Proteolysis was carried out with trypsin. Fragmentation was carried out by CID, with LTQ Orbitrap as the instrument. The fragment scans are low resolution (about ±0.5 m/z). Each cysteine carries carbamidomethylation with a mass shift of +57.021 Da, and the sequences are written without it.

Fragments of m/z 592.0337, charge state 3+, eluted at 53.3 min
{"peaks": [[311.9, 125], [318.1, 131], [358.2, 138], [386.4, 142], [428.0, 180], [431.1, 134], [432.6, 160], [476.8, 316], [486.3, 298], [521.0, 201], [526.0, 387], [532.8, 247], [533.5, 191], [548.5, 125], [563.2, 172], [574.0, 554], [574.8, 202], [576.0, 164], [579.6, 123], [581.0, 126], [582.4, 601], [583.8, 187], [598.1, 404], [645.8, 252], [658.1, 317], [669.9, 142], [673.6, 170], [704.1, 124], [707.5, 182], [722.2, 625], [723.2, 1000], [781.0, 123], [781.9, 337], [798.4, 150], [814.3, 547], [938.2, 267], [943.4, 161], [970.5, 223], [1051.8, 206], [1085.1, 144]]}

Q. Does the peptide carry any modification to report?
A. No modifications to list.

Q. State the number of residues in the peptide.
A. 18 residues in total.

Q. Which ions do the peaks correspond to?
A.
311.9 → b3-17
428.0 → b4
526.0 → b11(2+)
576.0 → y6
598.1 → b6
645.8 → y13(2+)
673.6 → y14(2+)
722.2 → b15(2+)
723.2 → y7 or y15(2+)
814.3 → b17(2+)
938.2 → b10

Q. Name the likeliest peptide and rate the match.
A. SKLVGILGLGIFGSTIAK (prob. 99%)

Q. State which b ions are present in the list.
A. b4, b6, b10, b11, b15 and b17.